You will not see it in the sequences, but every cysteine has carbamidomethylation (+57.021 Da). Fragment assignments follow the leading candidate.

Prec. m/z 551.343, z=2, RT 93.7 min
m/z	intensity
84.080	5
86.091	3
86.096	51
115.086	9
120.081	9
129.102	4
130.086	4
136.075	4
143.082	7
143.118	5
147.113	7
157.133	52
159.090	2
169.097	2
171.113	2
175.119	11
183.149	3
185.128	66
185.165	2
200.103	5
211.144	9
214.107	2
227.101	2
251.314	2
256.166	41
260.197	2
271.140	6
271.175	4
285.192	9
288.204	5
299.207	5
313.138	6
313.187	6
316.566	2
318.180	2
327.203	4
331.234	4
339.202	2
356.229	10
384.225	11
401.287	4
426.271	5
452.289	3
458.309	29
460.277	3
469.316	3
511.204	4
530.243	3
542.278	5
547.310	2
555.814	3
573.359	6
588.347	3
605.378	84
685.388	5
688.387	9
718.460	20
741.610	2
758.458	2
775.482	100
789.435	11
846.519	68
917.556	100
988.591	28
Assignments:
175.119: y1
288.204: y2
401.287: y3
458.309: y4
605.378: y5
718.460: y6
775.482: y7
846.519: y8
917.556: y9
988.591: y10
185.128: b2
256.166: b3
327.203: b4
384.225: b5
271.175: y2-NH3
588.347: y5-NH3
758.458: y7-NH3
157.133: a2
299.207: a4
356.229: a5
115.086: int AA-CO
143.082: int AA
143.118: int GI-CO
171.113: int GI
200.103: int AAG
271.140: int AAAG
313.187: int AAGI
318.180: int GIF
86.096: L/I immonium
120.081: F immonium
Rank 1: LAAAGIFGILR [0.99]
Calculated monoisotopic mass: 1100.6706 Da; Share of listed intensity explained: 84%; Source protein: Phosphotransferase (KIW84_011206, A0A9D4YPW2); Protein positions: 407-417; Protein's organism: Pisum sativum; Residues the ladder does not order: none

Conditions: This sample is of Lathyrus oleraceus origin. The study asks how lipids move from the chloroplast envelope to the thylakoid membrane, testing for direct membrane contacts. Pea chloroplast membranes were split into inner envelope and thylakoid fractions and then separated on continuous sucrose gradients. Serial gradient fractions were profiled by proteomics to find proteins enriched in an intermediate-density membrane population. The sample: material: chloroplast membrane fraction; extract: sucrose gradient membrane fraction, in-gel tryptic digest. Digested with trypsin. Instrument for these spectra: Orbitrap Eclipse.